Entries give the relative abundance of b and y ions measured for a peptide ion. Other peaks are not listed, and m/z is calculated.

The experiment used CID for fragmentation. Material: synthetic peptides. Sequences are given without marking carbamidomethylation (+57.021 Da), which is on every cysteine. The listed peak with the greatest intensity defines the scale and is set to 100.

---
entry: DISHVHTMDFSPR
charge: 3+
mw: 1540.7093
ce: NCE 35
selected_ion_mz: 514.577
mz_array: [175.12, 227.11, 229.12, 272.17, 311.15, 316.15, 345.17, 359.20, 376.67, 395.70, 427.20, 453.21, 461.22, 495.73, 506.27, 545.26, 552.28, 592.26, 613.79, 621.30, 635.78, 657.31, 689.34, 713.85, 752.34, 790.38, 853.39, 921.42, 990.45, 1036.45, 1089.51, 1183.52]
intensity_array: [2, 1, 8, 2, 1, 2, 4, 5, 1, 11, 10, 11, 19, 10, 42, 5, 4, 5, 16, 25, 2, 100, 15, 8, 12, 2, 7, 1, 2, 1, 3, 1]
ion: ["y1", "b4 2+", "b2", "y2", "y5 2+", "b3", "b6 2+", "y3", "y6 2+", "b7 2+", "y7 2+", "b4", "b8 2+", "y8 2+", "y4", "y9 2+", "b5", "b10 2+", "y10 2+", "y5", "b11 2+", "y11 2+", "b6", "y12 2+", "y6", "b7", "y7", "b8", "y8", "b9", "y9", "b10"]

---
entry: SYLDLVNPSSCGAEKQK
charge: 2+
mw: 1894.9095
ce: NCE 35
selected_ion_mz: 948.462
mz_array: [275.17, 364.19, 403.27, 454.22, 479.21, 497.73, 532.31, 546.26, 592.30, 603.28, 603.35, 652.82, 660.37, 691.37, 709.36, 766.87, 805.41, 811.38, 820.40, 823.41, 875.41, 902.46, 904.95, 907.43, 989.49, 994.46, 1076.53, 1091.52, 1205.56, 1236.56, 1293.58, 1304.63, 1364.62, 1417.71, 1493.66, 1532.74, 1621.75, 1645.82, 1749.81]
intensity_array: [1, 3, 4, 1, 9, 1, 5, 6, 12, 7, 7, 3, 5, 11, 27, 10, 7, 1, 8, 13, 2, 3, 7, 11, 1, 10, 1, 100, 86, 1, 1, 24, 2, 5, 5, 4, 3, 1, 1]
ion: ["y2", "b3", "y3", "y8 2+", "b4", "y9 2+", "y4", "y10 2+", "b5", "y11 2+", "y5", "y12 2+", "y6", "b6", "y13 2+", "y14 2+", "b7", "b15 2+", "y7", "y15 2+", "b16 2+", "b8", "y16 2+", "y8", "b9", "y9", "b10", "y10", "y11", "b11", "b12", "y12", "b13", "y13", "b14", "y14", "b15", "y15", "b16"]

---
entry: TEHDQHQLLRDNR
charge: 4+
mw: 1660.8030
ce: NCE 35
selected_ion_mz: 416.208
mz_array: [145.08, 175.12, 187.43, 225.13, 231.10, 242.10, 250.11, 280.65, 289.16, 292.79, 306.12, 330.49, 337.19, 351.20, 368.16, 368.18, 374.65, 393.73, 393.88, 404.19, 432.23, 438.68, 457.76, 458.56, 477.91, 483.18, 495.23, 496.57, 520.93, 526.29, 560.29, 590.32, 611.24, 629.82, 647.83, 673.37, 744.35, 748.30, 989.44]
intensity_array: [1, 1, 1, 1, 6, 1, 1, 2, 20, 1, 1, 1, 2, 5, 2, 2, 5, 27, 27, 9, 6, 5, 9, 41, 100, 26, 2, 1, 5, 5, 1, 1, 1, 1, 2, 1, 1, 1, 1]
ion: ["y2 2+", "y1", "y4 3+", "y5 3+", "b2", "b4 2+", "b6 3+", "y4 2+", "y2", "b7 3+", "b5 2+", "b8 3+", "y5 2+", "y8 3+", "b3", "b9 3+", "b6 2+", "y6 2+", "y9 3+", "y3", "y10 3+", "b7 2+", "y7 2+", "b11 3+", "y11 3+", "b4", "b8 2+", "b12 3+", "y12 3+", "y8 2+", "y4", "y9 2+", "b5", "b10 2+", "y10 2+", "y5", "b12 2+", "b6", "b8"]

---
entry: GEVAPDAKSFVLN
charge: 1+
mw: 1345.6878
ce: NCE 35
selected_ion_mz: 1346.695
mz_array: [454.23, 492.28, 569.26, 579.31, 640.29, 707.41, 768.39, 778.45, 855.42, 893.47, 990.53, 1002.49, 1061.56, 1101.56, 1160.63, 1214.64, 1289.67]
intensity_array: [1, 1, 1, 1, 10, 5, 9, 20, 13, 1, 30, 23, 12, 63, 11, 100, 1]
ion: ["b5", "y4", "b6", "y5", "b7", "y6", "b8", "y7", "b9", "y8", "y9", "b10", "y10", "b11", "y11", "b12", "y12"]

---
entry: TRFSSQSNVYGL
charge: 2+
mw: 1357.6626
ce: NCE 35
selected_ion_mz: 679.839
mz_array: [258.16, 352.19, 354.18, 397.69, 405.22, 451.26, 492.26, 504.25, 565.30, 579.29, 585.78, 614.29, 652.33, 707.35, 780.39, 794.38, 867.42, 908.42, 954.45, 1007.49, 1101.52, 1170.55, 1227.58]
intensity_array: [7, 40, 1, 1, 3, 6, 8, 23, 4, 9, 87, 56, 14, 14, 2, 7, 4, 10, 2, 100, 15, 18, 2]
ion: ["b2", "y3", "b6 2+", "b7 2+", "b3", "y4", "b4", "b9 2+", "y5", "b5", "b10 2+", "b11 2+", "y6", "b6", "y7", "b7", "y8", "b8", "y9", "b9", "y10", "b10", "b11"]

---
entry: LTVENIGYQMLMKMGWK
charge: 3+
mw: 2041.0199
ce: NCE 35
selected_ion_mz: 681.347
mz_array: [215.14, 261.13, 314.21, 325.18, 333.19, 390.21, 443.25, 447.24, 512.76, 521.25, 557.29, 576.79, 649.35, 658.32, 670.38, 686.83, 727.40, 743.37, 761.39, 780.39, 800.40, 826.91, 864.92, 890.46, 893.47, 948.46, 1018.52, 1024.51, 1149.56, 1152.57, 1262.64, 1315.64, 1372.66, 1393.69, 1485.74, 1709.84]
intensity_array: [8, 1, 1, 1, 1, 2, 3, 1, 2, 4, 2, 3, 3, 6, 6, 15, 1, 17, 1, 5, 56, 1, 100, 1, 3, 1, 1, 3, 1, 1, 1, 1, 1, 1, 1, 1]
ion: ["b2", "y4 2+", "b3", "y5 2+", "y2", "y3", "b4", "y7 2+", "y8 2+", "y4", "b5", "y9 2+", "y5", "y10 2+", "b6", "y11 2+", "b7", "y12 2+", "b13 2+", "y6", "y13 2+", "b14 2+", "y14 2+", "b8", "y7", "b16 2+", "b9", "y8", "b10", "y9", "b11", "y10", "y11", "b12", "y12", "b15"]

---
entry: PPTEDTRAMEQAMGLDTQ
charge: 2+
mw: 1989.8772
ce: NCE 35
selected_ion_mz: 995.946
mz_array: [296.16, 363.15, 425.20, 476.24, 500.23, 533.26, 540.23, 564.75, 628.78, 641.28, 664.30, 664.30, 726.33, 729.82, 735.33, 758.33, 797.38, 814.87, 848.37, 863.39, 868.42, 872.39, 898.89, 922.91, 947.42, 999.46, 1123.48, 1128.50, 1194.51, 1256.56, 1327.59, 1350.61, 1451.66, 1458.64, 1515.66, 1566.69, 1628.74, 1743.77, 1796.78, 1893.83]
intensity_array: [1, 1, 3, 1, 2, 4, 19, 2, 3, 1, 11, 11, 1, 9, 5, 7, 4, 11, 4, 11, 5, 100, 1, 14, 7, 2, 1, 13, 1, 11, 10, 2, 24, 12, 5, 2, 2, 2, 1, 1]
ion: ["b3", "y3", "b4", "y4", "b9 2+", "y5", "b5", "b10 2+", "b11 2+", "b6", "y6", "b12 2+", "y13 2+", "b13 2+", "y7", "b14 2+", "b7", "b15 2+", "y15 2+", "y8", "b8", "b16 2+", "y16 2+", "b17 2+", "y17 2+", "b9", "y10", "b10", "y11", "b11", "b12", "y12", "y13", "b13", "b14", "y14", "b15", "b16", "y16", "y17"]